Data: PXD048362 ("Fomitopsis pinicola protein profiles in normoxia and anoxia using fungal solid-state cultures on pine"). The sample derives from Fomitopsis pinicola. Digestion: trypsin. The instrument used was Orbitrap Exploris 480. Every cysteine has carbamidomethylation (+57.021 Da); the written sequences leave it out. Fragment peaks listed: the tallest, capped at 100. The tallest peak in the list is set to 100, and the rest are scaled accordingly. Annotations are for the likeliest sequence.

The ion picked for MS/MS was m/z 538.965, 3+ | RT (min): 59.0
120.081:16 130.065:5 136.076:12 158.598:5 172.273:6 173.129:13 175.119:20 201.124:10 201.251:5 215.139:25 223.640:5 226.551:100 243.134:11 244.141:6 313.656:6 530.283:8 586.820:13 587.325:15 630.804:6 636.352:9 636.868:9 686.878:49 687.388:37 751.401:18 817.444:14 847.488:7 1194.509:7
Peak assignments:
  175.12 y1
  215.14 a2
  243.13 b2
  530.28 y9²⁺
  586.82 y10²⁺
  587.33 y10²⁺ iso1
  636.35 y11²⁺
  686.88 y12²⁺
  751.40 y13²⁺
Rank 1: LETVLESLRGQVDR, probability 0.90
Modifications: none; Monoisotopic mass: 1613.8737 Da; Explained intensity: 38%; Cleavages seen: 6 of 13; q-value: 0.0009; Neutral mass: 1613.873 Da; Order taken from the database: E6-D13